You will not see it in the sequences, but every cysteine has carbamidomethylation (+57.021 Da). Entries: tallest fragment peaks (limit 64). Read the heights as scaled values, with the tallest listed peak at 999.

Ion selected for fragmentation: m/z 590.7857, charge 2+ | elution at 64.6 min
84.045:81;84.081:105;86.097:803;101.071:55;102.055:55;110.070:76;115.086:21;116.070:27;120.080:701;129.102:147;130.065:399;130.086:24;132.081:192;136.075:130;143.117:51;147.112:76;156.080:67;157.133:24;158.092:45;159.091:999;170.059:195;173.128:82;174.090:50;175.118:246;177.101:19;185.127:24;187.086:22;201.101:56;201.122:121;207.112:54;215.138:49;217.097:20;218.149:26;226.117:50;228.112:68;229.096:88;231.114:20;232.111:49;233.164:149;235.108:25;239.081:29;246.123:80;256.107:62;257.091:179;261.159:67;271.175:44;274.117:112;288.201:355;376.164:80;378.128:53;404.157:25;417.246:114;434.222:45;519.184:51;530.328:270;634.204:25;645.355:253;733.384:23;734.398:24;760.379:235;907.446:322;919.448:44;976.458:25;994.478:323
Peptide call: WSFDDIEIR
Posterior probability: 0.99
Lower-ranked matches: n/a
Mods: none
Precursor mass error: +0.7 ppm
Cleavages seen: 8 of 8
Protein match: Small ribosomal subunit protein uS7 domain-containing protein (PHATRDRAFT_29097, B7G544)
Protein positions: 44-52
Species: Phaeodactylum tricornutum
Precursor neutral mass: 1179.557 Da
Fragment annotation:
ion	m/z
E-H2O immonium	84.045
L/I immonium	86.097
E immonium	102.055
F immonium	120.080
y1-NH3	158.092
W immonium	159.091
y1	175.118
internal-SF-CO	207.112
internal-SF-H2O	217.097
internal-SF	235.108
a2	246.123
b2-H2O	256.107
y2-NH3	271.175
b2	274.117
y2	288.201
internal-FDD	378.128
y3	417.246
y4	530.328
y5	645.355
y6	760.379
y7	907.446
y8	994.478

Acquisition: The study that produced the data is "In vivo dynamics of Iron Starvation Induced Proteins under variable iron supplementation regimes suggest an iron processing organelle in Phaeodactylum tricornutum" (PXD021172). Organism(s): Phaeodactylum tricornutum. Sample details: material: cells. The enzyme used for digestion was trypsin. Acquisition instrument: Q Exactive Plus.